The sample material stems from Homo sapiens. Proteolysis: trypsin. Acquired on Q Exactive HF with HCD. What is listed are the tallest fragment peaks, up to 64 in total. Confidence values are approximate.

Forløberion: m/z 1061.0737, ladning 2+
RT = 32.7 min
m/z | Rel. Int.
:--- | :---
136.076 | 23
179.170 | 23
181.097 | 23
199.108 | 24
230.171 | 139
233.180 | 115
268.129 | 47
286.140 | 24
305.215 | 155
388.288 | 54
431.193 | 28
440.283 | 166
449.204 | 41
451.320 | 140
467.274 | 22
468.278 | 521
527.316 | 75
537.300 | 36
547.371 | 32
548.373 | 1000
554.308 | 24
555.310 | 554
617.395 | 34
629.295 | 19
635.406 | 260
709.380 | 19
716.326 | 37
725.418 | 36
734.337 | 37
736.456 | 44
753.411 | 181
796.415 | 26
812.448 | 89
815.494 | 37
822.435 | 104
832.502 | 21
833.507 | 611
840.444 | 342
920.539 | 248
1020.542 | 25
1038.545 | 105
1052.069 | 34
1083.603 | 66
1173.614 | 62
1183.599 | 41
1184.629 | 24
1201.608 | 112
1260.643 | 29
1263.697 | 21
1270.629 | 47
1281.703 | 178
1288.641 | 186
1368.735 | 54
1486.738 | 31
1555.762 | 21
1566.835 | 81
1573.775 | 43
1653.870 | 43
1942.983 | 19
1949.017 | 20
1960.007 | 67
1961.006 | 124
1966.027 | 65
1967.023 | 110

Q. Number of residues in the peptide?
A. 14 amino acid residues.

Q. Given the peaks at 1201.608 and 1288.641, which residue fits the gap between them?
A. The spacing comes out at 87.033. That corresponds to serine (S), residue mass 87.032.

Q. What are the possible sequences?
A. (+304.21)-YSPTSPTYSPTSPK(+304.21) - secure, 99%

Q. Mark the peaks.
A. 136.076 imm. Y | 181.097 int. PT-H2O | 199.108 int. PT | 268.129 int. SPT-H2O | 286.140 int. SPT | 305.215 whole tag | 440.283 a1 | 449.204 int. SPTY | 451.320 y1 | 468.278 b1 | 527.316 a2 | 537.300 b2-H2O | 548.373 y2 | 555.310 b2 | 617.395 y3-H2O | 635.406 y3 | 725.418 a4 | 736.456 y4 | 753.411 b4 | 812.448 a5 | 815.494 y5-H2O | 822.435 b5-H2O | 833.507 y5 | 840.444 b5 | 920.539 y6 | 1020.542 b7-H2O | 1038.545 b7 | 1052.069 prec-H2O^2+ | 1083.603 y7 | 1173.614 a8 | 1183.599 b8-H2O | 1201.608 b8 | 1260.643 a9 | 1263.697 y9-H2O | 1270.629 b9-H2O | 1281.703 y9 | 1288.641 b9 | 1368.735 y10 | 1486.738 b11 | 1555.762 b12-H2O | 1566.835 y12 | 1573.775 b12 | 1653.870 y13

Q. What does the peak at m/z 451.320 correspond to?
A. The ion observed at m/z 451.320 is y1. It represents the last residue (K), charge 1+.

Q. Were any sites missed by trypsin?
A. None were missed.

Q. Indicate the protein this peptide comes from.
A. DNA-directed RNA polymerase II subunit RPB1 (POLR2A, P24928), residues 1909 to 1922.

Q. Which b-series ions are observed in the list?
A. b1, b2, b4, b5, b7, b8, b9, b11 and b12.